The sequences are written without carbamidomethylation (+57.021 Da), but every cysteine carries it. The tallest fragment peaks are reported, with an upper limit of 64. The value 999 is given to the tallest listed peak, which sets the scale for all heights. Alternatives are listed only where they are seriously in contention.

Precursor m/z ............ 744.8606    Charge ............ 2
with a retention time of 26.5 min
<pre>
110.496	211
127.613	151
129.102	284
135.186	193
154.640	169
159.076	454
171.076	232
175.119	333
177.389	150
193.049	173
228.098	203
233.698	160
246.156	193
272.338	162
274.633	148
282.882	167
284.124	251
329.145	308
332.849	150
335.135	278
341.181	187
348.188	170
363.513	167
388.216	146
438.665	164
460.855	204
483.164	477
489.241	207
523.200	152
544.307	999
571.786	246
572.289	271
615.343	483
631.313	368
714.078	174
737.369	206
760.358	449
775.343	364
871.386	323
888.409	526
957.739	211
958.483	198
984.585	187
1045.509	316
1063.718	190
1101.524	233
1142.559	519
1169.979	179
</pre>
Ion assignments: 129.102 y(1)-H2O, 159.076 b(2), 228.098 b(3)-H2O, 329.145 b(4)-H2O, 348.188 y(4), 544.307 y(6), 571.786 y(12) 2+, 572.289 y(12) 2+ M+1, 615.343 y(7), 958.483 y(10), 1045.509 y(11), 1142.559 y(12)
Best hit: ASSTPSEDVAPVGGSK (highly likely, 90%)
Molecular formula: C61H101N17O26
Calculated mass: 1487.7104 Da
Precursor error: -2.5 ppm
Share of listed intensity explained: 35%
Backbone bonds with an ion: 7 of 15
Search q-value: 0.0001
Source protein: GRB10 interacting GYF protein 1 (GIGYF1, A0A671UWX5)
Residues: 403-418
Precursor neutral mass: 1487.707 Da

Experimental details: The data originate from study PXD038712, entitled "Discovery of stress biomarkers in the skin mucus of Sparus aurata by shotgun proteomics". The origin of the sample is Sparus aurata. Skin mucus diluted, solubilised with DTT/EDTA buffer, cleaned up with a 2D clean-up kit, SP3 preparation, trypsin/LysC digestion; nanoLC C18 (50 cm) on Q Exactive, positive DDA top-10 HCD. Conditions of this sample: material: skin mucus; treatment: hypoxia. Cleavage enzyme: trypsin. The instrument in this experiment was Q Exactive.